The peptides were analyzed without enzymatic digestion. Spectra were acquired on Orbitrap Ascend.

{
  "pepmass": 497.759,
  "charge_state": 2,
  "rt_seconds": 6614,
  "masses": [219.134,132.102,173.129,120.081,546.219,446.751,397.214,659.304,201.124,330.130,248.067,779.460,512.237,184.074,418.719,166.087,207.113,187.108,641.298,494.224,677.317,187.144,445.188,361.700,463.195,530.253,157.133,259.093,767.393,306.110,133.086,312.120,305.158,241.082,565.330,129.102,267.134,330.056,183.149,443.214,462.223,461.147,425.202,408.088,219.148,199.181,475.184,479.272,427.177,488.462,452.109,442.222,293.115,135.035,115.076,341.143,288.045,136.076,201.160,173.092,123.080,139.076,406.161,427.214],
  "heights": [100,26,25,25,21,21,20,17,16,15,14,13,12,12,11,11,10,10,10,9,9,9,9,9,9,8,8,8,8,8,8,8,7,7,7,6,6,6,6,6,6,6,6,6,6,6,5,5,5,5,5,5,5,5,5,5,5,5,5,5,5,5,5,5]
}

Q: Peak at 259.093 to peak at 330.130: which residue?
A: The residue mass of alanine (A) is 71.037, which matches the gap of 71.037.

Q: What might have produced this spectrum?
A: EEALSFVSL (99%)

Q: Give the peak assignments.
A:
ion	m/z
y2	219.134
y1	132.102
imm(F)	120.081
b6-H2O	659.304
y2-H2O	201.124
b3	330.130
b5-H2O	512.237
b6	677.317
b2	259.093
b3-H2O	312.120
b2-H2O	241.082
b4	443.214
b4-H2O	425.202